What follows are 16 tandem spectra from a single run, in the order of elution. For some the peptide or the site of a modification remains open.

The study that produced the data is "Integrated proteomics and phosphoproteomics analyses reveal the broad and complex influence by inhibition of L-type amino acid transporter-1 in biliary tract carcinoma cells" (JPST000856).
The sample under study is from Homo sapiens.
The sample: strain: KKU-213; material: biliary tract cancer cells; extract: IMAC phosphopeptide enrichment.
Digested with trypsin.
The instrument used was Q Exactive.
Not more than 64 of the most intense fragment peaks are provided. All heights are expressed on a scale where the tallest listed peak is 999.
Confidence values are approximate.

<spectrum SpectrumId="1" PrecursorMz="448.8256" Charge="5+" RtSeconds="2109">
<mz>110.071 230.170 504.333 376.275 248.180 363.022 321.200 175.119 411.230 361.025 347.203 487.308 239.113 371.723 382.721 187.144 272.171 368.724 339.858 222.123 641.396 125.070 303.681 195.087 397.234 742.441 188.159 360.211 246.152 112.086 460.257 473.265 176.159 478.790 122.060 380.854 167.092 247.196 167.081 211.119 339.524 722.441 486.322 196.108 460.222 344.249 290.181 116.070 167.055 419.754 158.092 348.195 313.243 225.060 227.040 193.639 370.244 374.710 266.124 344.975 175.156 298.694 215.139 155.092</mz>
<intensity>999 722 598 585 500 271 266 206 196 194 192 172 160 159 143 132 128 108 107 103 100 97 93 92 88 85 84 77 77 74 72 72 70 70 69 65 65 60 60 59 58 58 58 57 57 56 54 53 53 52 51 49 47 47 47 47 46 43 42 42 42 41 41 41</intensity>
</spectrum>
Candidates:
1. (tmt)-RTHS(ph)AGTS(ph)PTITHQK(tmt), low, 55%
2. (tmt)-RT(ph)HSAGTS(ph)PTITHQK(tmt), very low, 20%
3. (tmt)-RTHS(ph)AGT(ph)SPTITHQK(tmt), very low, 15%
4. (tmt)-RT(ph)HSAGT(ph)SPTITHQK(tmt), very low, 5%
These differ only in where the modification sits.
Labelled peaks (top candidate):
y1: 376.275
y2: 504.333
y3: 641.396
y3 2+: 321.200
y4: 742.441
y4 2+: 371.723
y6 2+: 478.790
b1 2+: 193.639
b6 2+: 460.222
y2-H2O: 486.322
y2-NH3: 487.308
y5-NH3 2+: 419.754
b4-H3PO4 2+: 347.203
b5-H3PO4 2+: 382.721
b6-H3PO4 2+: 411.230
int(TI-CO): 187.144
int(TH-CO): 211.119
int(TI): 215.139
int(TH): 239.113
int(HQ): 266.124
immonium H: 110.071
immonium R-NH3: 112.086
whole tag: 230.170

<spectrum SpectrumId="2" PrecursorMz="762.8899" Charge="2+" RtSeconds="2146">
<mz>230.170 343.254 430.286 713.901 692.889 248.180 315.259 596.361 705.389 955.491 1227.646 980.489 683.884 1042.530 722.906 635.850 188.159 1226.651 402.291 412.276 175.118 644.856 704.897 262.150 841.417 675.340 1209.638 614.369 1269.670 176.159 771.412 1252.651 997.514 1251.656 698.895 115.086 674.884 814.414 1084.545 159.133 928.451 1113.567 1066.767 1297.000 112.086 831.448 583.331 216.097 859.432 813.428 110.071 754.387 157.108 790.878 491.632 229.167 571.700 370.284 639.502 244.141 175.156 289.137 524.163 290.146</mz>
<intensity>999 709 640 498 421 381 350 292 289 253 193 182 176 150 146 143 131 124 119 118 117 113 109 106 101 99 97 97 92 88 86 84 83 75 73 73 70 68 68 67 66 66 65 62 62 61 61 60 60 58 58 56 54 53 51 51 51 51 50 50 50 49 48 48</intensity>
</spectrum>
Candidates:
1. (tmt)-LSPS(ph)PTSQRSR, high, 85%
2. (tmt)-LSPSPTS(ph)QRSR, very low, 5%
These differ only in where the modification sits.
PTMs: a TMT 6/10/11-plex tag on the N-terminus and phosphorylation on S4
Cleavages seen: 5 of 10
Labelled peaks (top candidate):
y1: 175.118
y2: 262.150
y7: 831.448
b1: 343.254
b2: 430.286
y1-H2O: 157.108
y2-H2O: 244.141
y7-H2O: 813.428
y7-NH3: 814.414
y9-H3PO4: 997.514
y10-H3PO4: 1084.545
b2-H2O: 412.276
b4-H3PO4: 596.361
b9-H3PO4 2+: 583.331
a1: 315.259
a2: 402.291
p-H3PO4 2+: 713.901
immonium R-NH3: 112.086
whole tag: 230.170

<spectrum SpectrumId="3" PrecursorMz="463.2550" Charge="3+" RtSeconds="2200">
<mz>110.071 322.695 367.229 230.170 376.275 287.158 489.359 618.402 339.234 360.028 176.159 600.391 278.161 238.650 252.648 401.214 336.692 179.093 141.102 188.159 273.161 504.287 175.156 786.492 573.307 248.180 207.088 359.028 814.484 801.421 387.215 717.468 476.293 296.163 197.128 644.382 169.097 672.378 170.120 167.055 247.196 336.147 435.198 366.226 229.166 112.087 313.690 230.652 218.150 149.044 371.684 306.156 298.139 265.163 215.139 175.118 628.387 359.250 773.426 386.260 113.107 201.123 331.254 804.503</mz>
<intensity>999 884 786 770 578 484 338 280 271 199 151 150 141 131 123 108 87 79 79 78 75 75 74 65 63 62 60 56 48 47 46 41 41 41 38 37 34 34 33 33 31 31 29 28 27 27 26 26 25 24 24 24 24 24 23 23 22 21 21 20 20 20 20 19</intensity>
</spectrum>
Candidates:
1. (tmt)-HHS(ph)VEIK(tmt), very high, 99%
PTMs: a TMT 6/10/11-plex tag on the N-terminus, phosphorylation on S3 and a TMT 6/10/11-plex tag on K7
Cleavages seen: 6 of 6
Labelled peaks:
y1: 376.275
y2: 489.359
y3: 618.402
y4: 717.468
b1: 367.229
b2: 504.287
b2 2+: 252.648
b3 2+: 336.147
y1-NH3: 359.250
y3-H2O: 600.391
y5-H3PO4: 786.492
b3-H3PO4: 573.307
b3-H3PO4 2+: 287.158
b4-H3PO4: 672.378
b4-H3PO4 2+: 336.692
b5-H3PO4: 801.421
b5-H3PO4 2+: 401.214
a1: 339.234
a2: 476.293
immonium H: 110.071
whole tag: 230.170

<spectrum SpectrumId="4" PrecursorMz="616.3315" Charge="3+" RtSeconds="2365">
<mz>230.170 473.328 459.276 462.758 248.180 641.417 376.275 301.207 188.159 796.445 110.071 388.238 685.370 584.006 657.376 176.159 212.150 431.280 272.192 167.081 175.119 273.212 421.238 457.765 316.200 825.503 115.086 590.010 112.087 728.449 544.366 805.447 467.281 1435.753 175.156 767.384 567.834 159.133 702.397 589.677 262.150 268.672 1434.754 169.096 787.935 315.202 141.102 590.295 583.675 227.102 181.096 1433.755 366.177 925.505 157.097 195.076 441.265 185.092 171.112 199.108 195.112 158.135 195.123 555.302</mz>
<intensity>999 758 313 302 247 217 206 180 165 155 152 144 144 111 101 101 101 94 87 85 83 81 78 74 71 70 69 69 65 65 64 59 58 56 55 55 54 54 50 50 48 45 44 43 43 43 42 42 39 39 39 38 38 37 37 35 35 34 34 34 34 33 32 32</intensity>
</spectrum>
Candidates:
1. (tmt)-ASAPERT(ph)PSPAPK(tmt), very high, 99%
PTMs: a TMT 6/10/11-plex tag on the N-terminus, phosphorylation on T7 and a TMT 6/10/11-plex tag on K13
Cleavages seen: 11 of 12
Labelled peaks:
y1: 376.275
y2: 473.328
y3: 544.366
y4: 641.417
y5: 728.449
y6: 825.503
b1: 301.207
b2: 388.238
b3: 459.276
b5: 685.370
b6 2+: 421.238
b3-H2O: 441.265
b7-H3PO4 2+: 462.758
a1: 273.212
a3: 431.280
a5: 657.376
p-H3PO4 3+: 583.675
int(AP-CO): 141.102
int(PS-CO): 157.097
int(PS-H2O): 167.081
int(AP): 169.096
int(PS): 185.092
int(PE-CO): 199.108
int(PE): 227.102
immonium R-NH3: 112.087
whole tag: 230.170

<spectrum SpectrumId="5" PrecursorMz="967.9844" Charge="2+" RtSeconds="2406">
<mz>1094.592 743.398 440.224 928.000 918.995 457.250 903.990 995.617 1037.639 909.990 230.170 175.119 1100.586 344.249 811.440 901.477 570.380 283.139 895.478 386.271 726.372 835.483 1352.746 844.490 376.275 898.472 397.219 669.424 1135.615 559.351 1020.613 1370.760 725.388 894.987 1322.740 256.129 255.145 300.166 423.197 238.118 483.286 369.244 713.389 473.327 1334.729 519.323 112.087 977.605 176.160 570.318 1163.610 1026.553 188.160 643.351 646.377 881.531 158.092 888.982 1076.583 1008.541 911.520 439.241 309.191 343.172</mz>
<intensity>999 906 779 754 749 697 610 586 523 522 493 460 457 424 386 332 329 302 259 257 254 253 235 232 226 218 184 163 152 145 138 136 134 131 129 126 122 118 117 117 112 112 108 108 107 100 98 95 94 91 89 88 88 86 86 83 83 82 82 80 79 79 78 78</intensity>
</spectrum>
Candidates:
1. (tmt)-RNSSS(ph)PVSPASVPGQR, very high, 98%
PTMs: a TMT 6/10/11-plex tag on the N-terminus and phosphorylation on S5
Cleavages seen: 7 of 15
Labelled peaks:
y1: 175.119
y4: 457.250
y6: 643.351
y8: 811.440
y9: 898.472
y11: 1094.592
b1: 386.271
y1-NH3: 158.092
y3-NH3: 343.172
y4-H2O: 439.241
y4-NH3: 440.224
y8-H2O 2+: 397.219
y11-H2O: 1076.583
y12-H3PO4: 1163.610
b2-NH3: 483.286
b3-NH3: 570.318
b5-H3PO4: 743.398
b8-H3PO4: 1026.553
a3: 559.351
p-H3PO4 2+: 918.995
int(SPA-H2O): 238.118
int(SPA): 256.129
int(PGQ): 283.139
immonium R-NH3: 112.087
whole tag: 230.170

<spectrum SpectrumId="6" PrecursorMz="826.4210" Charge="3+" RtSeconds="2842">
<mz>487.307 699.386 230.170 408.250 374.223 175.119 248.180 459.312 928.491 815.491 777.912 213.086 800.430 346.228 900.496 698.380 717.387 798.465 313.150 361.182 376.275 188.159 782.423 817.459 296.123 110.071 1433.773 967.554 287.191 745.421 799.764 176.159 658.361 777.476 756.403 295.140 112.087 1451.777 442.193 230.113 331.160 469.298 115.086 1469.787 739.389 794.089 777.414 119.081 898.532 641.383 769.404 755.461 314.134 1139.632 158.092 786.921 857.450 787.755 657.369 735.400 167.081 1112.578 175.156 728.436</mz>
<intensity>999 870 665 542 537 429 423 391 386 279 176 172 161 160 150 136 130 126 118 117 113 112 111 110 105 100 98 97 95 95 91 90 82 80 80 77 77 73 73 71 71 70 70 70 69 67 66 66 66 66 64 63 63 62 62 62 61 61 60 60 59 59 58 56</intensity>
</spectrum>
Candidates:
1. (tmt)-GSLPDTQPSQGPST(ph)PK(tmt)GER, high, 90%
2. (tmt)-GSLPDTQPSQGPS(ph)TPK(tmt)GER, very low, 5%
These differ only in where the modification sits.
PTMs: a TMT 6/10/11-plex tag on the N-terminus, phosphorylation on T14 and a TMT 6/10/11-plex tag on K16
Cleavages seen: 10 of 18
Labelled peaks (top candidate):
y1: 175.119
y3: 361.182
y5: 815.491
y5 2+: 408.250
b1: 287.191
b2: 374.223
b3: 487.307
b5: 699.386
b6: 800.430
b7: 928.491
b9: 1112.578
y1-NH3: 158.092
y5-NH3: 798.465
y6-H3PO4: 898.532
y9-H3PO4: 1139.632
y12-H3PO4: 1451.777
b3-H2O: 469.298
b6-H2O: 782.423
a2: 346.228
a3: 459.312
a7: 900.496
int(PD): 213.086
int(TQ): 230.113
int(QPS-H2O): 295.140
int(PDT-H2O): 296.123
int(QPS): 313.150
int(PDT): 314.134
int(PDTQ): 442.193
int(PK(tmt)GE): 641.383
immonium R-NH3: 112.087
whole tag: 230.170

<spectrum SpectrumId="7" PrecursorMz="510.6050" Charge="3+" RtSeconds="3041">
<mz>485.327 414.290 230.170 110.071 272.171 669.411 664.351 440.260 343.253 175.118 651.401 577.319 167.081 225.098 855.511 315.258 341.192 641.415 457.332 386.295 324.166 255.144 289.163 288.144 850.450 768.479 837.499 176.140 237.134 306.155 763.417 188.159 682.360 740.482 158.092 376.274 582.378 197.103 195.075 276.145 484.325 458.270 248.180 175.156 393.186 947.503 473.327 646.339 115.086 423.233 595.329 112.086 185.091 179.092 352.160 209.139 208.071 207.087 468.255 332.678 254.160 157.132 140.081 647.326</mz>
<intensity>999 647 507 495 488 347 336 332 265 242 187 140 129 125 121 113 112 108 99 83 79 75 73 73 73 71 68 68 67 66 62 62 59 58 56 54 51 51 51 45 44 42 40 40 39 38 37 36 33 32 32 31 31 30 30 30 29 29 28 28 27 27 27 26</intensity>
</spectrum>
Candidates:
1. (tmt)-LAAPSVSHVS(ph)PR, very high, 99%
PTMs: a TMT 6/10/11-plex tag on the N-terminus and phosphorylation on S10
Cleavages seen: 9 of 11
Labelled peaks:
y1: 175.118
y2: 272.171
b1: 343.253
b2: 414.290
b3: 485.327
b4: 582.378
b5: 669.411
b6: 768.479
b7: 855.511
y1-NH3: 158.092
y2-H2O: 254.160
y2-NH3: 255.144
y3-H3PO4: 341.192
y4-H3PO4: 440.260
y5-H3PO4: 577.319
y5-H3PO4 2+: 289.163
y6-H3PO4: 664.351
y6-H3PO4 2+: 332.678
y7-H3PO4: 763.417
y8-H3PO4: 850.450
y9-H3PO4: 947.503
b5-H2O: 651.401
b7-H2O: 837.499
a1: 315.258
a2: 386.295
a3: 457.332
a5: 641.415
a6: 740.482
int(PS-H2O): 167.081
int(PS): 185.091
int(SH-CO): 197.103
int(SH-H2O): 207.087
int(HV-CO): 209.139
int(SH): 225.098
int(HV): 237.134
int(VSH-H2O): 306.155
int(VSH): 324.166
int(VSHV): 423.233
immonium H: 110.071
immonium R-NH3: 112.086
whole tag: 230.170

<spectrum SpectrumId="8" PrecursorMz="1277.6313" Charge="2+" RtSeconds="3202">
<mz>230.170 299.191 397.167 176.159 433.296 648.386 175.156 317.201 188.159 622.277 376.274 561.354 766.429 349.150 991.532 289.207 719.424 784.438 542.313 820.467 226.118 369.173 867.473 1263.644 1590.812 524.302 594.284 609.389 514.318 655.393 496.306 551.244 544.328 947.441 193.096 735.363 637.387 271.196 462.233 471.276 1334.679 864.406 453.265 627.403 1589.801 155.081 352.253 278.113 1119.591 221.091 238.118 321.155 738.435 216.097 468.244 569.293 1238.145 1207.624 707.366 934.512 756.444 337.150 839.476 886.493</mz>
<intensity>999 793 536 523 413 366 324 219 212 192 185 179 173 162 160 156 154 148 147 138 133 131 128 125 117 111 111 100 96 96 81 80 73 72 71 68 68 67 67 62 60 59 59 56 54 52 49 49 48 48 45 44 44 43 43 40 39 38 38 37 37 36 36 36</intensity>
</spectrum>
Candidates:
1. (tmt)-S(ph)PGALETPSAAGSQGNTASQGK(tmt), very high, 99%
PTMs: a TMT 6/10/11-plex tag on the N-terminus, phosphorylation on S1 and a TMT 6/10/11-plex tag on K22
Cleavages seen: 17 of 21
Labelled peaks:
y1: 376.274
y2: 433.296
y3: 561.354
y4: 648.386
y5: 719.424
y6: 820.467
y7: 934.512
y8: 991.532
y9: 1119.591
y11: 1263.644
y12: 1334.679
y15: 1589.801
b1: 397.167
b3: 551.244
b4: 622.277
b5: 735.363
b6: 864.406
y3-NH3: 544.328
b3-H3PO4: 453.265
b4-H3PO4: 524.302
b5-H3PO4: 637.387
b6-H3PO4: 766.429
b7-H3PO4: 867.473
b7-H2O: 947.441
a1: 369.173
a4: 594.284
a5: 707.366
int(PG): 155.081
int(SQ): 216.097
int(PGA): 226.118
int(PGALE): 468.244
int(PGALET): 569.293
whole tag: 230.170

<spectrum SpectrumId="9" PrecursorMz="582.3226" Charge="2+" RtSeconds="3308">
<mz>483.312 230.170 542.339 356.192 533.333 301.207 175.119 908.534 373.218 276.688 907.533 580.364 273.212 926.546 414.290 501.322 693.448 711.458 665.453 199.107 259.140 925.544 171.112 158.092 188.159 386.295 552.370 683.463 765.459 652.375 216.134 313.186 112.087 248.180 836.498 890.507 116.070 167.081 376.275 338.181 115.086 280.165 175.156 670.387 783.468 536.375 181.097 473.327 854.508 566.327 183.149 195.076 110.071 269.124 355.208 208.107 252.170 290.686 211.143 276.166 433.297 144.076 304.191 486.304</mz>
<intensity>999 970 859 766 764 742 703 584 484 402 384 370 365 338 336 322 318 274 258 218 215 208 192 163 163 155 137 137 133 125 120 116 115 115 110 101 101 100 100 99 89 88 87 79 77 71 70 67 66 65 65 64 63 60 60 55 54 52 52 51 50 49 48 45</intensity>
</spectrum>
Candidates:
1. (tmt)-ALS(ph)PLPTR, very high, 99%
PTMs: a TMT 6/10/11-plex tag on the N-terminus and phosphorylation on S3
Cleavages seen: 6 of 7
Labelled peaks:
y1: 175.119
y2: 276.166
y3: 373.218
y4: 486.304
b1: 301.207
b2: 414.290
y1-NH3: 158.092
y2-NH3: 259.140
y3-H2O: 355.208
y3-NH3: 356.192
y5-NH3: 566.327
y6-H3PO4: 652.375
y7-H3PO4: 765.459
b3-H3PO4: 483.312
b4-H3PO4: 580.364
b5-H3PO4: 693.448
a1: 273.212
a2: 386.295
p-H3PO4 2+: 533.333
int(PT-CO): 171.112
int(PT-H2O): 181.097
int(PL-CO): 183.149
int(PT): 199.107
int(PL): 211.143
immonium R-NH3: 112.087
whole tag: 230.170

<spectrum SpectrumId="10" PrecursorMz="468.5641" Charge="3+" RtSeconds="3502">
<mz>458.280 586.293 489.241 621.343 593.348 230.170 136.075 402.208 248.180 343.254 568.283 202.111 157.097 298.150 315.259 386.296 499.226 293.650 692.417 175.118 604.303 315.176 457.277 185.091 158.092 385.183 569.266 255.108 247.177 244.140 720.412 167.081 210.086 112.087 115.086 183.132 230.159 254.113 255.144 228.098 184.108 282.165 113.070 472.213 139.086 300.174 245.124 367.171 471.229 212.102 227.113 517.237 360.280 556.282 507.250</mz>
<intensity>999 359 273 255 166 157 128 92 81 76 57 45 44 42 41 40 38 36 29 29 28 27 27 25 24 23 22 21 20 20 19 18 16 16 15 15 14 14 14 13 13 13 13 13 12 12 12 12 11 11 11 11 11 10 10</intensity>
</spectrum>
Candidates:
1. (tmt)-LDYVPSSAS(ph)R, moderate, 65%
2. (tmt)-LDYVPSS(ph)ASR, very low, 25%
These differ only in where the modification sits.
Labelled peaks (top candidate):
y1: 175.118
b1: 343.254
b2: 458.280
b3: 621.343
b4: 720.412
y1-NH3: 158.092
y2-H3PO4: 244.140
y3-H3PO4: 315.176
y4-H3PO4: 402.208
y5-H3PO4: 489.241
y5-H3PO4 2+: 245.124
y6-H3PO4: 586.293
y6-H3PO4 2+: 293.650
a1: 315.259
a3: 593.348
a4: 692.417
int(PS-CO): 157.097
int(PS-H2O): 167.081
int(PS): 185.091
immonium R-NH3: 112.087
immonium Y: 136.075
whole tag: 230.170

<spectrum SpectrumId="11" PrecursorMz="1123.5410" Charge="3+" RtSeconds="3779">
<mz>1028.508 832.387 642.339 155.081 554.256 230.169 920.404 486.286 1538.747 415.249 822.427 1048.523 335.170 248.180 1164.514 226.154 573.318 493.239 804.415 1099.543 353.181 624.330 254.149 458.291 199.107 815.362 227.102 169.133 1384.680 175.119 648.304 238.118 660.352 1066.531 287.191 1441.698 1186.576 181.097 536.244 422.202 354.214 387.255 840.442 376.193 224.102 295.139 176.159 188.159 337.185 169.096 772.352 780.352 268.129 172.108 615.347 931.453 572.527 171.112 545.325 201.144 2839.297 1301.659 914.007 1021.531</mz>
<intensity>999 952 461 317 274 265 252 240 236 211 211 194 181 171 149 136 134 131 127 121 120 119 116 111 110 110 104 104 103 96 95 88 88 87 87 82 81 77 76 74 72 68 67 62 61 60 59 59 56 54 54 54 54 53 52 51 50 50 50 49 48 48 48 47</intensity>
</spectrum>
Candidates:
1. (tmt)-GQASS(ph)PTPEPGVGAGDLPGPTSAPVPSGSQSGGR, moderate, 70%
2. (tmt)-GQASSPT(ph)PEPGVGAGDLPGPTSAPVPSGSQSGGR, very low, 30%
These differ only in where the modification sits.
Labelled peaks (top candidate):
y1: 175.119
y4: 376.193
y7: 648.304
y9: 832.387
y10: 931.453
y11: 1028.508
y12: 1099.543
y13: 1186.576
y15: 1384.680
y16: 1441.698
y17: 1538.747
b1: 287.191
b2: 415.249
b3: 486.286
b4: 573.318
b9: 1164.514
y9-NH3: 815.362
b5-H3PO4: 642.339
b7-H3PO4: 840.442
b7-H2O: 920.404
b9-H3PO4: 1066.531
a2: 387.255
a3: 458.291
a4: 545.325
int(PG): 155.081
int(AP): 169.096
int(PT-CO): 171.112
int(PT-H2O): 181.097
int(PT): 199.107
int(PE): 227.102
int(PGV): 254.149
int(PGPT): 353.181
whole tag: 230.169

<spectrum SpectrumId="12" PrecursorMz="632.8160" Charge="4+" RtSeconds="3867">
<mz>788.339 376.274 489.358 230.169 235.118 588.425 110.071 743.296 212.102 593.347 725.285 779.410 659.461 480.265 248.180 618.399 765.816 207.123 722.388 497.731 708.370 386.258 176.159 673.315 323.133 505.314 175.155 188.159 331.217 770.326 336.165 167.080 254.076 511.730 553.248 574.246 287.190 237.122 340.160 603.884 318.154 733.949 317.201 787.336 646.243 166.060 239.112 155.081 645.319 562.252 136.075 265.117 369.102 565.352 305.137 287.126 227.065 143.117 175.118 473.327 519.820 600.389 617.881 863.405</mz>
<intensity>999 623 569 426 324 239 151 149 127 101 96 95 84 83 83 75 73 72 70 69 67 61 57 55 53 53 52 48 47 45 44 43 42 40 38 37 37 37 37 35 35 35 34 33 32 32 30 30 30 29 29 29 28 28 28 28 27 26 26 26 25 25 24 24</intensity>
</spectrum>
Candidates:
1. (tmt)-TY(ph)VDPHTYEDPNQAVLK(tmt), very high, 99%
PTMs: a TMT 6/10/11-plex tag on the N-terminus, phosphorylation on Y2 and a TMT 6/10/11-plex tag on K17
Cleavages seen: 11 of 16
Labelled peaks:
y1: 376.274
y2: 489.358
y3: 588.425
y4: 659.461
b1: 331.217
b2: 574.246
b3: 673.315
b4: 788.339
b6 2+: 511.730
b7 2+: 562.252
b10 2+: 765.816
b4-H2O: 770.326
b7-H2O 2+: 553.248
a3: 645.319
int(PH-CO): 207.123
int(PN): 212.102
int(PH): 235.118
int(TY-CO): 237.122
int(HT): 239.112
int(TY): 265.117
int(PHT-H2O): 318.154
int(PHT): 336.165
int(PNQ): 340.160
int(PHTYED): 743.296
immonium H: 110.071
immonium Y: 136.075
whole tag: 230.169

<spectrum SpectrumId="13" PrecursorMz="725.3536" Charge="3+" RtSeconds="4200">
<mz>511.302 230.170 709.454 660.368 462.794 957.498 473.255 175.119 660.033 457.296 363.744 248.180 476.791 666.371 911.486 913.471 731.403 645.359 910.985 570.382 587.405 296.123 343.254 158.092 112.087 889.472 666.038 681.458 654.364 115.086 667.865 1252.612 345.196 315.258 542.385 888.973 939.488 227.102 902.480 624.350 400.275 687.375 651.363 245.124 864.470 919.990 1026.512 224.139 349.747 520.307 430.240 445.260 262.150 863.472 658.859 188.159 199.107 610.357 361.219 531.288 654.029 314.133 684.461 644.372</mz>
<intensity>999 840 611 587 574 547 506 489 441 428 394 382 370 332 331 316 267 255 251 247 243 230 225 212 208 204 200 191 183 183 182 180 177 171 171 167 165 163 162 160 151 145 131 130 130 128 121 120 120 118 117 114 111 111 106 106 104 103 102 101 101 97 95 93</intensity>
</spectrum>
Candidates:
1. (tmt)-LGGLRPES(ph)PESLTS(ph)VSR, high, 90%
2. (tmt)-LGGLRPES(ph)PESLT(ph)SVSR, very low, 10%
These differ only in where the modification sits.
PTMs: a TMT 6/10/11-plex tag on the N-terminus, phosphorylation on S8 and phosphorylation on S14
Cleavages seen: 9 of 16
Labelled peaks (top candidate):
y1: 175.119
y2: 262.150
y3: 361.219
b1: 343.254
b2: 400.275
b3: 457.296
b4: 570.382
b5 2+: 363.744
b7 2+: 476.791
y1-NH3: 158.092
y2-NH3: 245.124
y4-H3PO4: 430.240
y5-H3PO4: 531.288
y6-H3PO4: 644.372
y7-H3PO4: 731.403
y9-H3PO4: 957.498
b5-NH3: 709.454
b8-H3PO4 2+: 511.302
b10-H3PO4 2+: 624.350
b11-H3PO4 2+: 667.865
a1: 315.258
a4: 542.385
int(PES-H2O): 296.123
int(PES): 314.133
immonium R-NH3: 112.087
whole tag: 230.170

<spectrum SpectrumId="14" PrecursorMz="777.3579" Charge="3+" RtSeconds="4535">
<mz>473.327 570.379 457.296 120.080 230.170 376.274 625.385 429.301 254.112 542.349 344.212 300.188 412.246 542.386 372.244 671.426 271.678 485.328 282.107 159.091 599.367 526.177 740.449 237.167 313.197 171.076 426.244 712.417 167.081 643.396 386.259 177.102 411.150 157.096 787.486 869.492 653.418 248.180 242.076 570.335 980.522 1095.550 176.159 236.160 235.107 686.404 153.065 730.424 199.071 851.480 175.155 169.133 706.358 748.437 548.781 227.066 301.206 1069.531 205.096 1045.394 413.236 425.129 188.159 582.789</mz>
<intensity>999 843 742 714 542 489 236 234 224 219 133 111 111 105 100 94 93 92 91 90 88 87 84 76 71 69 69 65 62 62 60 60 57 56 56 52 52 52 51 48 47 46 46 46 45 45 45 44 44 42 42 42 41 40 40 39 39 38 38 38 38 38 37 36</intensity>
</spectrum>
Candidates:
1. (tmt)-GGLLTS(ph)EEDSGFSTS(ph)PK(tmt), moderate, 80%
2. (tmt)-GGLLTSEEDS(ph)GFSTS(ph)PK(tmt), very low, 10%
These differ only in where the modification sits.
Labelled peaks (top candidate):
y1: 376.274
y2: 473.327
y2 2+: 237.167
b2: 344.212
b3: 457.296
b4: 570.379
b5: 671.426
y3-H3PO4: 542.349
y3-H3PO4 2+: 271.678
y4-H3PO4: 643.396
y5-H3PO4: 730.424
b5-H2O: 653.418
b6-H3PO4: 740.449
b7-H3PO4: 869.492
a3: 429.301
a4: 542.386
int(GF-CO): 177.102
int(GF): 205.096
int(FS): 235.107
immonium F: 120.080
whole tag: 230.170

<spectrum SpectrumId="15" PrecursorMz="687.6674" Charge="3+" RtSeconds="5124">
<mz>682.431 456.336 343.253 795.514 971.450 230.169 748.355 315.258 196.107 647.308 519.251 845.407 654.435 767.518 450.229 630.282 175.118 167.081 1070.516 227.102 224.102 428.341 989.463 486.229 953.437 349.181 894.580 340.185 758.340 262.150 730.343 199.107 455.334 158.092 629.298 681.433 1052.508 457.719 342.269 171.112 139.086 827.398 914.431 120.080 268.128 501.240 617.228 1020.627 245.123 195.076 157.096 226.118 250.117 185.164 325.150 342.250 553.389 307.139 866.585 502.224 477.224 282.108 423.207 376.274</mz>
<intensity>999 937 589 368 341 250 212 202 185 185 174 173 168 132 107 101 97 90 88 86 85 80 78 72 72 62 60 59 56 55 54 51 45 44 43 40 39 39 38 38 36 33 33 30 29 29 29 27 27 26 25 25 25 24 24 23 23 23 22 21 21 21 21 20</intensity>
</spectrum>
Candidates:
1. (tmt)-IIPELVGS(ph)PTQS(ph)TSSR, high, 95%
PTMs: a TMT 6/10/11-plex tag on the N-terminus, phosphorylation on S8 and phosphorylation on S12
Cleavages seen: 11 of 15
Labelled peaks:
y1: 175.118
y2: 262.150
y3: 349.181
y4: 450.229
y5: 617.228
b1: 343.253
b2: 456.336
b3: 553.389
b4: 682.431
b5: 795.514
b6: 894.580
y1-NH3: 158.092
y2-NH3: 245.123
y5-H3PO4: 519.251
y6-H3PO4: 647.308
y7-H3PO4: 748.355
y8-H3PO4: 845.407
y8-H3PO4 2+: 423.207
b8-H3PO4: 1020.627
a1: 315.258
a2: 428.341
a4: 654.435
a5: 767.518
a6: 866.585
int(VG): 157.096
int(PT-CO): 171.112
int(PT): 199.107
int(PE): 227.102
int(IPE): 340.185
whole tag: 230.169

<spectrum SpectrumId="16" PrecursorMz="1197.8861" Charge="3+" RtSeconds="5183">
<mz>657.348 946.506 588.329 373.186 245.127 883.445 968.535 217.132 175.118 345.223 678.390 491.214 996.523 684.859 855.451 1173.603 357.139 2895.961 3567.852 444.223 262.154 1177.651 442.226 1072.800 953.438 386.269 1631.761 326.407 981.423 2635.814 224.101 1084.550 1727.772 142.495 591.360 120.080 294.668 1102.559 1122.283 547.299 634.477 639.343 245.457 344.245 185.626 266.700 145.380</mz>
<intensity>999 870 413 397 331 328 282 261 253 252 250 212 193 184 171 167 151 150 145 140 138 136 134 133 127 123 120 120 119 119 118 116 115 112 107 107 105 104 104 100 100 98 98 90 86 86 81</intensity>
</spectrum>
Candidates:
1. (tmt)-RSDS(ph)PEIPFQAAAGPSDGLDASS(ph)PGNSFVGLR, moderate, 80%
2. (tmt)-RSDS(ph)PEIPFQAAAGPSDGLDAS(ph)SPGNSFVGLR, very low, 10%
These differ only in where the modification sits.
Labelled peaks (top candidate):
y1: 175.118
y3: 345.223
y5: 591.360
y6: 678.390
y9: 946.506
b1: 386.269
b3: 588.329
b3 2+: 294.668
b6: 981.423
b6 2+: 491.214
y11-H3PO4: 1102.559
y12-H3PO4: 1173.603
b4-H3PO4: 657.348
b6-H3PO4: 883.445
b6-H3PO4 2+: 442.226
b7-H3PO4: 996.523
b8-H3PO4 2+: 547.299
b10-H3PO4 2+: 684.859
int(PF-CO): 217.132
int(PF): 245.127
int(GPSD): 357.139
int(PFQ): 373.186
int(PFQA): 444.223
immonium F: 120.080